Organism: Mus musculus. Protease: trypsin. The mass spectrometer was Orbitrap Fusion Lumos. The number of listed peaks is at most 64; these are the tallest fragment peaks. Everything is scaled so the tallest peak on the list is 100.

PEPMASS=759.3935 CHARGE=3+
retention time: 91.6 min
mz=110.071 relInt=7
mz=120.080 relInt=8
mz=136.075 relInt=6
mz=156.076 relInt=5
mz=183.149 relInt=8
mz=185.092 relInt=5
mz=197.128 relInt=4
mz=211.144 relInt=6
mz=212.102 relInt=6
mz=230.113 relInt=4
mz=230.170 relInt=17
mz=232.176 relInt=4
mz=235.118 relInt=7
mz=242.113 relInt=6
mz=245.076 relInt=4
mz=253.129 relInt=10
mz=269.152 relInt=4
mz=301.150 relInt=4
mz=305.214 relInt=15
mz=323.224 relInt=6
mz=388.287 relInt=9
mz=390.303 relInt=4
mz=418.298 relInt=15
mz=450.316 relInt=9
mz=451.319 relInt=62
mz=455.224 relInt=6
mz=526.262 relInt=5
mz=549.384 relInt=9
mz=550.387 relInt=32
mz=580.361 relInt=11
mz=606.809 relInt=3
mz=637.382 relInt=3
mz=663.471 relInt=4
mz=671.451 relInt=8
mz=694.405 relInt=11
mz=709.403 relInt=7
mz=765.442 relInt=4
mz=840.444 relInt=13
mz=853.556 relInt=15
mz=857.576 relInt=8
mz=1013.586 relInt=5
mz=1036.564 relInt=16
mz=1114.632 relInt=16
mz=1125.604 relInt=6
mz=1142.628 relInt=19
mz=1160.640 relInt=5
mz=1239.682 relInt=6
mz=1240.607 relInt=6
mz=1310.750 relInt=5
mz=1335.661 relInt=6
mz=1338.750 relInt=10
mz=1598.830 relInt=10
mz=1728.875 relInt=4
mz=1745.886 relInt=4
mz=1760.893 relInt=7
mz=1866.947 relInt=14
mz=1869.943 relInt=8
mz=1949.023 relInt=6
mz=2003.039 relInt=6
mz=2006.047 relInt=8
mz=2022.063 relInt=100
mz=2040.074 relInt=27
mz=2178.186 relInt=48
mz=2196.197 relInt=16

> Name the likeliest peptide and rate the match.
[TMTpro]-LPRLS[Phospho]C[Carbamidomethyl]EPVMEEK[TMTpro] - almost certain

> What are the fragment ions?
451.319	y1
1142.628	b7-H3PO4
1036.564	y6
418.298	b1
853.556	b5-H3PO4
305.214	intact tag
840.444	y4
580.361	y2
1338.750	b9-H3PO4
1598.830	b11-H3PO4
671.451	b3
709.403	y3
1760.893	y12-H3PO4
1239.682	b8-H3PO4
1240.607	b7
1013.586	b6-H3PO4
390.303	a1